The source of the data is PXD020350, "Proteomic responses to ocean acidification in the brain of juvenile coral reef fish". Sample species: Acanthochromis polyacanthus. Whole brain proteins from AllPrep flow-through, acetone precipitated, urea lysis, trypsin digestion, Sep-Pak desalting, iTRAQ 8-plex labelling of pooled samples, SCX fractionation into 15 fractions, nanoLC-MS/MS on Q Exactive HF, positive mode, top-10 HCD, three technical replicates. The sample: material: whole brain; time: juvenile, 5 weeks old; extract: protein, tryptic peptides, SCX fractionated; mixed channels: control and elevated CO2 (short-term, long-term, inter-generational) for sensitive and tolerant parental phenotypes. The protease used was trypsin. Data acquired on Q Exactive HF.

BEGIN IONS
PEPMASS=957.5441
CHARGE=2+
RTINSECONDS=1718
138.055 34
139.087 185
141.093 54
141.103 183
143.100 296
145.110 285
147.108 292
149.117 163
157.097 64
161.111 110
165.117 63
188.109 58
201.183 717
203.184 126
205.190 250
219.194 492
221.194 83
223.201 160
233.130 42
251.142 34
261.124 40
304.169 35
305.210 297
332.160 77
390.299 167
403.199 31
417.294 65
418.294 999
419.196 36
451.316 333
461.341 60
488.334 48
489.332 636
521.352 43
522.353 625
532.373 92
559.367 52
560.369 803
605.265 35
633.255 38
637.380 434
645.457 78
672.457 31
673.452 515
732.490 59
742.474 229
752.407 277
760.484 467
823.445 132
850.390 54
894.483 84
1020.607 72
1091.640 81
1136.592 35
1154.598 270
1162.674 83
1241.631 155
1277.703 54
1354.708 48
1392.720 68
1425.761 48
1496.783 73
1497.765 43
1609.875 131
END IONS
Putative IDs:
1. (+304.21)-LAALSPYAAN(+0.98)DAK(+304.21): 99%
Formula: C72[13C]14H140N20[15N]2O26 | Calculated monoisotopic mass: 1913.0720 Da | Error: +0.9 ppm | Explained intensity: 63% | Bond coverage: 11 of 12 | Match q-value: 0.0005 | Protein: Transporter (A0A3Q1ENA1) | Location: 582-594 | Protein's organism: Acanthochromis polyacanthus
Peaks accounted for: [(261.124, "int PY"), (305.210, "whole tag"), (332.160, "int PYA"), (390.299, "a1"), (403.199, "int PYAA"), (418.294, "b1"), (451.316, "y1"), (461.341, "a2"), (489.332, "b2"), (522.353, "y2"), (532.373, "a3"), (560.369, "b3"), (637.380, "y3"), (645.457, "a4"), (673.452, "b4"), (732.490, "a5"), (742.474, "b5-H2O"), (752.407, "y4"), (760.484, "b5"), (823.445, "y5"), (894.483, "y6"), (1020.607, "b7"), (1091.640, "b8"), (1136.592, "y8-H2O"), (1154.598, "y8"), (1162.674, "b9"), (1241.631, "y9"), (1277.703, "b10"), (1354.708, "y10"), (1392.720, "b11"), (1425.761, "y11"), (1496.783, "y12")]